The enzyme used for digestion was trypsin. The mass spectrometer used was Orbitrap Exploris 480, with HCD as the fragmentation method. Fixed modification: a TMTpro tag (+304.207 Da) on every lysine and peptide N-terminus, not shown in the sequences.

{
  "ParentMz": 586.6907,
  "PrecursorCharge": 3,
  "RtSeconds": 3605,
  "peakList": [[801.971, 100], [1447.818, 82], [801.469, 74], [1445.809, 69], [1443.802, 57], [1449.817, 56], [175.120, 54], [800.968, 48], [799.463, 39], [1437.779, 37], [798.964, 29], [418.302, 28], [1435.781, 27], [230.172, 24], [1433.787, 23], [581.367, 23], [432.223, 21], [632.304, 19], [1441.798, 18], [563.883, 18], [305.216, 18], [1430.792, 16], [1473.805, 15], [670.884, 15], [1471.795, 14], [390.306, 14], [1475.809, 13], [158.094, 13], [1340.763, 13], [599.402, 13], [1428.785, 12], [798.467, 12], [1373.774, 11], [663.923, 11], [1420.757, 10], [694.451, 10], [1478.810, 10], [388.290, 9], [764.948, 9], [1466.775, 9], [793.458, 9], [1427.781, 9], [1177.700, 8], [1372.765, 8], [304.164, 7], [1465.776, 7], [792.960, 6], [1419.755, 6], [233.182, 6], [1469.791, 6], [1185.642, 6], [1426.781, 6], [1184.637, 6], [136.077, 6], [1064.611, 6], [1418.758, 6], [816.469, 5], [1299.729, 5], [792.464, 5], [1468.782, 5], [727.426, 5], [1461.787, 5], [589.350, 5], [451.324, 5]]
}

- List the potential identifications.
  LYLKAEQER (prob. 0.99)

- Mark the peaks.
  {"175.120": "y(1)", "418.302": "b(1)", "581.367": "b(2)", "432.223": "y(3)", "632.304": "y(5)", "563.883": "b(4)^2", "305.216": "intact tag", "670.884": "y(8)^2", "390.306": "a(1)", "158.094": "y(1)-NH3", "1340.763": "y(8)", "599.402": "b(5)^2", "663.923": "b(6)^2", "694.451": "b(3)", "1177.700": "y(7)", "304.164": "y(2)", "136.077": "imm Y", "1064.611": "y(6)", "589.350": "y(7)^2"}

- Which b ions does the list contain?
  b1, b2, b3, b4, b5 and b6.